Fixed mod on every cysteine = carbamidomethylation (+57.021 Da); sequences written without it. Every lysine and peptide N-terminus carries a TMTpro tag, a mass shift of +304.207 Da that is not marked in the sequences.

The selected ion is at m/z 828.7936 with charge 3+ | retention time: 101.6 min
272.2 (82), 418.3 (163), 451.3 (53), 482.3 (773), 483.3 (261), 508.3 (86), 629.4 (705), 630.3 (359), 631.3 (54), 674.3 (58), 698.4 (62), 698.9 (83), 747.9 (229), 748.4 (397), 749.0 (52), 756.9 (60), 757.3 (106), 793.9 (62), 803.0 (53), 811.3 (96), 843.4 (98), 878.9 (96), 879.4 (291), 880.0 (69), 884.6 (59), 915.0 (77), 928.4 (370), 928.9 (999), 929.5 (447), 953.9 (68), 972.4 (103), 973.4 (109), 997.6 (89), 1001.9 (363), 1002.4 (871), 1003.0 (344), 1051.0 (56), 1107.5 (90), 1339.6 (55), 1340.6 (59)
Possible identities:
* IAAGGPILAEESVEDVFPLPR - strong
PTMs: only the fixed ones
Formula: C107[13C]7H183N25[15N]2O34
Share of listed intensity explained: 64%
Bond coverage: 11 of 20
Species: Streptomyces formicae
Neutral mass: 2483.359 Da
Fragment assignments:
272.2 82 y2
418.3 163 b1
451.3 53 ?
482.3 773 y4
483.3 261 y4 13C
508.3 86 ?
629.4 705 y5
630.3 359 y5 13C
631.3 54 ?
674.3 58 b5
698.4 62 b12-H2O²⁺
698.9 83 ?
747.9 229 b13-H2O²⁺
748.4 397 ?
749.0 52 ?
756.9 60 ?
757.3 106 b13²⁺
793.9 62 ?
803.0 53 ?
811.3 96 ?
843.4 98 y7
878.9 96 ?
879.4 291 b15²⁺
880.0 69 ?
884.6 59 b7
915.0 77 ?
928.4 370 ?
928.9 999 b16²⁺
929.5 447 ?
953.9 68 ?
972.4 103 y8
973.4 109 ?
997.6 89 b8
1001.9 363 ?
1002.4 871 b17²⁺
1003.0 344 ?
1051.0 56 b18²⁺
1107.5 90 b19²⁺
1339.6 55 ?
1340.6 59 ?

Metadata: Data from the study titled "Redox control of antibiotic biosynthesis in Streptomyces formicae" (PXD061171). Sample source (organism): Streptomyces formicae. Recorded for this sample: material: whole-cell biomass; medium: SFM agar; time: 5 days growth. The protease used was trypsin. Fragmentation by CID; spectra measured on Orbitrap Eclipse. MS2 resolution: low (0.5 m/z tolerance).